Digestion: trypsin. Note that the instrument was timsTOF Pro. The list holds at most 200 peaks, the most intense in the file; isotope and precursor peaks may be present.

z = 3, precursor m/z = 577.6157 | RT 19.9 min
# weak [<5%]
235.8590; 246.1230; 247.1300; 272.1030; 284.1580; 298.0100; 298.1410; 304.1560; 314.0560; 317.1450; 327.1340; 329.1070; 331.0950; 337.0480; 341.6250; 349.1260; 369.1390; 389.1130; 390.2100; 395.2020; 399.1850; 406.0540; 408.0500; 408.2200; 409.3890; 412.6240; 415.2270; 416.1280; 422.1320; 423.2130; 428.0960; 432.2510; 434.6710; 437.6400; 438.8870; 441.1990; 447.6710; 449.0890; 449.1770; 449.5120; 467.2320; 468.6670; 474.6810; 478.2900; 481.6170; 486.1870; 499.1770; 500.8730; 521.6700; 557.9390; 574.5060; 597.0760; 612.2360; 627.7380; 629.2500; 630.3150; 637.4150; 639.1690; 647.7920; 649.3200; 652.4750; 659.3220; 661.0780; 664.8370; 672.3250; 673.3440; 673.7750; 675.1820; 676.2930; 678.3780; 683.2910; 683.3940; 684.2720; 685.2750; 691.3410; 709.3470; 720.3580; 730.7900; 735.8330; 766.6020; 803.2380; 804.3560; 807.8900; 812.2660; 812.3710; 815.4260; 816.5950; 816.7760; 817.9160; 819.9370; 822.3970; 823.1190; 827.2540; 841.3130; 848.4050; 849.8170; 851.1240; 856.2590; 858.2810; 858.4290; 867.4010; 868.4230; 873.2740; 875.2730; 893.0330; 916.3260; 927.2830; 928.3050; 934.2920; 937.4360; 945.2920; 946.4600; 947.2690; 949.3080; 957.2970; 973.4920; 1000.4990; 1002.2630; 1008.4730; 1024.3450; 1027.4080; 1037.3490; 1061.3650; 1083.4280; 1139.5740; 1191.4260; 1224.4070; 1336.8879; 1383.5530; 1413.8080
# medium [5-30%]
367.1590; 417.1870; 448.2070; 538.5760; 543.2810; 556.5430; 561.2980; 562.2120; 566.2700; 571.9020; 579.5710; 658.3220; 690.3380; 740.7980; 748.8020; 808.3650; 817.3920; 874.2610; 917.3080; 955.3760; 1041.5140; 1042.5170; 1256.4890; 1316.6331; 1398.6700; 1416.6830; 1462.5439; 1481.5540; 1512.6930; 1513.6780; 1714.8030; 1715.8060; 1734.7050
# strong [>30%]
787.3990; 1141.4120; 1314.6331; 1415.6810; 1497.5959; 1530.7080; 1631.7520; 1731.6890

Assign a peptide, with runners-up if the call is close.
VTDTC[Carbamidomethyl]IPEHEAFRR
How sure: near certain

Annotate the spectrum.
y3 478.2900
y6 815.4260
y6^2 408.2200
y8 1041.5140
y10 1314.6331
y11 1415.6810
y12 1530.7080
y13 1631.7520
y12-H2O 1512.6930
y12-NH3 1513.6780
b3-H2O 298.1410
b4-H2O 399.1850
y8 M+1 1042.5170
y11 M+1 1416.6830

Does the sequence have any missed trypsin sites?
The number of missed sites is 1: after R13.

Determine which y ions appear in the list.
y3, y6, y8, y10, y11, y12 and y13.

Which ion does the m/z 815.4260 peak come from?
Ion y6 is the peak at m/z 815.4260: the last 6 residues (HEAFRR), charge 1+.

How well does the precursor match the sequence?
The theoretical m/z is 577.6141, which gives an error of +2.7 ppm.